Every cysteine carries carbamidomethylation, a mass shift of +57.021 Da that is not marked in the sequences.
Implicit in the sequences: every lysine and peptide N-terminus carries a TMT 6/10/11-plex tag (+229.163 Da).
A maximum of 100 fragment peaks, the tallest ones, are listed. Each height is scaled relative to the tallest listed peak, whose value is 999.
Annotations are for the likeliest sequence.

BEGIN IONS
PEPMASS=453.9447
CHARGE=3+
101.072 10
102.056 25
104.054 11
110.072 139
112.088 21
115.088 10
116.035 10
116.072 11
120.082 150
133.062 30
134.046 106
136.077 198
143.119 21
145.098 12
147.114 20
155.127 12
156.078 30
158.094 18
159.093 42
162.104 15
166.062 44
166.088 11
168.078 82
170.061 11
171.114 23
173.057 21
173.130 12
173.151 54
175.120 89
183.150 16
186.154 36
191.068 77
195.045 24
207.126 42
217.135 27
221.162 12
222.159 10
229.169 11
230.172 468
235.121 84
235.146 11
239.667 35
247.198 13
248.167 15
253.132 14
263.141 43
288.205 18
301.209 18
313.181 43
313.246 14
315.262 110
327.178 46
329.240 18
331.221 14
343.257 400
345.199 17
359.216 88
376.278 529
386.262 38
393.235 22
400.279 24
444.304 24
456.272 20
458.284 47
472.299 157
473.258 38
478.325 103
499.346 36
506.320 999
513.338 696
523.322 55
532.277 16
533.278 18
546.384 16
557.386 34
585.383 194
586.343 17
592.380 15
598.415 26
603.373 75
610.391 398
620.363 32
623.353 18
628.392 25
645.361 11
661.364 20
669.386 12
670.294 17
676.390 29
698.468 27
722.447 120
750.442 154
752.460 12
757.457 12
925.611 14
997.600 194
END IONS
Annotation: 376.278 -> y1; 513.338 -> y2; 610.391 -> y3; 757.457 -> y4; 343.257 -> b1; 506.320 -> b2; 603.373 -> b3; 750.442 -> b4; 592.380 -> y3-18; 315.262 -> a1; 478.325 -> a2; 722.447 -> a4; 207.126 -> int. PH-28; 235.121 -> int. PH; 110.072 -> imm. H; 120.082 -> imm. F; 136.077 -> imm. Y; 230.172 -> intact tag
Interpretation: LYPFPHK
Estimated confidence: secure, 99%
Modifications: only the fixed ones | Matched intensity: 65% | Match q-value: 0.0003 | Protein match: 2-oxoglutarate dehydrogenase E1 component (odhA, Q59106) | Taxon: Cupriavidus necator | Measured neutral mass: 1358.812 Da | Order not shown by the fragments: none

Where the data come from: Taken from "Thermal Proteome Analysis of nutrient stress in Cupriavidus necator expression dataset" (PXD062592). The sample was obtained from Cupriavidus necator H16. Experimental condition: strain: H16; material: cells. The digestion used trypsin. Spectrometer: Q Exactive. Charge deconvolution was applied to those fragments whose charge was readable.